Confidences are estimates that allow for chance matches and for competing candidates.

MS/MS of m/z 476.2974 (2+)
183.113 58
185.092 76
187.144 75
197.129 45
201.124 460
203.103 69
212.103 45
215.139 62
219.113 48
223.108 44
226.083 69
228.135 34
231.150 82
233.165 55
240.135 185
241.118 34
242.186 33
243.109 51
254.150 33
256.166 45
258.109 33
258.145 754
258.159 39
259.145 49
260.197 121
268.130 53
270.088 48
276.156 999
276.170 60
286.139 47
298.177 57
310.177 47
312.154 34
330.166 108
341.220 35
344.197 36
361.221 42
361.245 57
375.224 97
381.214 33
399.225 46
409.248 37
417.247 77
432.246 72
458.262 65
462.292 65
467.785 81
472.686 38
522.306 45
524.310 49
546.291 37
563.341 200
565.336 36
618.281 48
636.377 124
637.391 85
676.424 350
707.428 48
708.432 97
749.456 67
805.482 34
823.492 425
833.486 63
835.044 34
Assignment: KFITTTLK
How sure: 0.99
Other contenders: none
Chemical formula: C45H78N10O12
Mass error: +0.2 ppm
From protein: Response regulator (CT2061, H2VFJ0)
Taxon: Chlorobaculum tepidum
Measured neutral mass: 950.580 Da
Residues the ladder does not order: none
Peak labels:
183.113 58 unknown
185.092 76 unknown
187.144 75 unknown
197.129 45 unknown
201.124 460 unknown
203.103 69 unknown
212.103 45 unknown
215.139 62 unknown
219.113 48 unknown
223.108 44 unknown
226.083 69 unknown
228.135 34 unknown
231.150 82 unknown
233.165 55 unknown
240.135 185 unknown
241.118 34 unknown
242.186 33 y2-H2O+
243.109 51 unknown
254.150 33 unknown
256.166 45 unknown
258.109 33 unknown
258.145 754 unknown
258.159 39 b2-H2O+
259.145 49 b2-NH3+
260.197 121 y2+
268.130 53 unknown
270.088 48 unknown
276.156 999 unknown
276.170 60 b2+
286.139 47 unknown
298.177 57 unknown
310.177 47 unknown
312.154 34 unknown
330.166 108 unknown
341.220 35 unknown
344.197 36 unknown
361.221 42 unknown
361.245 57 y3+
375.224 97 unknown
381.214 33 unknown
399.225 46 unknown
409.248 37 unknown
417.247 77 unknown
432.246 72 unknown
458.262 65 unknown
462.292 65 y4+
467.785 81 parent-NH3++
472.686 38 unknown
522.306 45 unknown
524.310 49 unknown
546.291 37 unknown
563.341 200 y5+
565.336 36 unknown
618.281 48 unknown
636.377 124 unknown
637.391 85 unknown
676.424 350 y6+
707.428 48 unknown
708.432 97 unknown
749.456 67 unknown
805.482 34 b7+
823.492 425 y7+
833.486 63 unknown
835.044 34 unknown

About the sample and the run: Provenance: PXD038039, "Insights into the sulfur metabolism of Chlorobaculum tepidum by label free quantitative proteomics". Organism: Chlorobaculum tepidum TLS. The sample: material: extracellular sulfur globules; time: 40 hours post incubation. The protein sample was treated with trypsin for digestion. Spectra were acquired by HCD fragmentation.